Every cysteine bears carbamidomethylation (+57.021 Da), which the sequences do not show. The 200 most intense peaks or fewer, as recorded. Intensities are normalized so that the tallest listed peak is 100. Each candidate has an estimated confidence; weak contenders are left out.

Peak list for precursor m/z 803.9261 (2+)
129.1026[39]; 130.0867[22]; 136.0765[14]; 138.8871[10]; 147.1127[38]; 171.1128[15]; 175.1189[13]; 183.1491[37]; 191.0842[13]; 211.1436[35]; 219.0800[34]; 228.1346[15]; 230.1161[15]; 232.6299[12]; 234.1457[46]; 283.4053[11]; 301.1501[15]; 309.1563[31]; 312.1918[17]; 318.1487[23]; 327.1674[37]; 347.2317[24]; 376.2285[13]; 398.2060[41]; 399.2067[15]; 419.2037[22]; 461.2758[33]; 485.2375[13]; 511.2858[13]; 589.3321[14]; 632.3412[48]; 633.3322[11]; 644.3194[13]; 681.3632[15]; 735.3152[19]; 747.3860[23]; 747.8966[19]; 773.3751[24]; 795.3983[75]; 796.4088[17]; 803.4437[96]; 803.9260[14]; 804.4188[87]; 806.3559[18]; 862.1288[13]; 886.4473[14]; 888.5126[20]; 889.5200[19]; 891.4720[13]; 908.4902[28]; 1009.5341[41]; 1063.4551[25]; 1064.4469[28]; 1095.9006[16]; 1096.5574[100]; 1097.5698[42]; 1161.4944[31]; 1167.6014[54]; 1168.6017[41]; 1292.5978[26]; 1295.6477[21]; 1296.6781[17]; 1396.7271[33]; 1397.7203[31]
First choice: LPTQASTLYGNNISK 99%
Elemental formula: C70H115N19O24
Explained intensity: 61%
Bond coverage: 13 of 14
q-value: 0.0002
Precursor neutral mass: 1605.838 Da
Residues whose order the peaks leave open: G10-N11
Fragment ions: 1096.5574 is y10, 795.3983 is y7, 1167.6014 is y11, 632.3412 is y6, 234.1457 is y2, 1097.5698 is y10 isotope, 398.2060 is y7²⁺, 1168.6017 is y11 isotope, 1009.5341 is y9, 129.1026 is y1-H2O, 147.1127 is y1, 183.1491 is a2, 327.1674 is int PTQ, 211.1436 is b2, 1396.7271 is y13, 461.2758 is y4, 309.1563 is int PTQ-H2O, 1397.7203 is y13 isotope, 908.4902 is y8, 347.2317 is y3, 747.3860 is y14²⁺, 130.0867 is y1-NH3, 1295.6477 is y12, 796.4088 is y7 isotope, 312.1918 is b3, 301.1501 is int TQA, 230.1161 is int TQ, 228.1346 is int NI, 681.3632 is b7-H2O, 136.0765 is immonium Y, 803.9260 is p²⁺, 511.2858 is b5, 891.4720 is y8-NH3, 485.2375 is int PTQAS

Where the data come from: Digestion protease: trypsin. Instrument used: Q Exactive HF.